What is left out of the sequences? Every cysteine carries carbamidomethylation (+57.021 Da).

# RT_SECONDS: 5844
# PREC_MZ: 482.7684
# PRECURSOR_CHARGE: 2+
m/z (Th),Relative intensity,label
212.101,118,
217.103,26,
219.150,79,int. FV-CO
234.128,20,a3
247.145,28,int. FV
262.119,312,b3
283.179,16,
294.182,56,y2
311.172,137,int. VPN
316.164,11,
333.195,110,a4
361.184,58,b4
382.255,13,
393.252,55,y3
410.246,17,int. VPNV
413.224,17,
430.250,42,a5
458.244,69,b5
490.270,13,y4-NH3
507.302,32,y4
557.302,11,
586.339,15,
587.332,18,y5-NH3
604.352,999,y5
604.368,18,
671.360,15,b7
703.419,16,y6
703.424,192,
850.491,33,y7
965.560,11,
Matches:
1) GGFVPNVFK 0.99
Precursor mass error: +4.6 ppm
Explained intensity: 83%
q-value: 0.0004
From protein: Carboxymuconolactone decarboxylase-like domain-containing protein (XB22169562.L, A0A974I3V2)
Residues: 74-82
Observed mass: 963.522 Da
Stretches of unproven order: F8-K9

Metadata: The biological source of the sample is Xenopus laevis. Sample conditions: material: chromatin immunoprecipitate from sperm nuclei replicated in egg extract; extract: formaldehyde cross-linked chromatin immunoprecipitation, in-gel tryptic digest. Protease: trypsin. Instrument | TripleTOF 4600.